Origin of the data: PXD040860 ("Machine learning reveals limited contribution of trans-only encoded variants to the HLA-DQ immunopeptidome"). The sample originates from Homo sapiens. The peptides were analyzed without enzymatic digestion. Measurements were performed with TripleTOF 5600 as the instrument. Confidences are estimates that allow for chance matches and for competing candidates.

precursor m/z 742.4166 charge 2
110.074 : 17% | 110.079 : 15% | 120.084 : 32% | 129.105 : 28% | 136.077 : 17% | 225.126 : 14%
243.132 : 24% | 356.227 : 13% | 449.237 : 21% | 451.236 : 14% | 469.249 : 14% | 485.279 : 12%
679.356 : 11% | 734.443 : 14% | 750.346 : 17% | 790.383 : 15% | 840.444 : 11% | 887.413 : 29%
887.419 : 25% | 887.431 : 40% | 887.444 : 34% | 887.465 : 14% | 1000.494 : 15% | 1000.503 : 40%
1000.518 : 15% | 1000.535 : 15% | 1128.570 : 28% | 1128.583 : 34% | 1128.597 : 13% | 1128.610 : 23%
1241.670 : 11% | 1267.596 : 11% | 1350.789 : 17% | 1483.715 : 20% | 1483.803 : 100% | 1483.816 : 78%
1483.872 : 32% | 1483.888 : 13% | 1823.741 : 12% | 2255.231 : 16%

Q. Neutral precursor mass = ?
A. That works out to 1482.819 Da: (m/z − 1.00728) × 2.

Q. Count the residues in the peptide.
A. Number of residues: 12.

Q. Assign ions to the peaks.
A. parent 1483.816, y7 887.431, b2 243.132, y9 1128.610, b11 1350.789, y8 1000.518, b2-H2O 225.126, b6 734.443

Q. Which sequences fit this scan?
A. (+42.01)-SILKIHAREIFD
Conf.: 98%

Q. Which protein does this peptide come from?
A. Alpha-enolase (ENO1, P06733), residues 2 to 13.

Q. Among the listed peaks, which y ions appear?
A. y7, y8 and y9.

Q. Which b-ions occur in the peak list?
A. b2, b6 and b11.

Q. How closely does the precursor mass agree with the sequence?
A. The theoretical m/z is 742.4170, which gives an error of -0.5 ppm.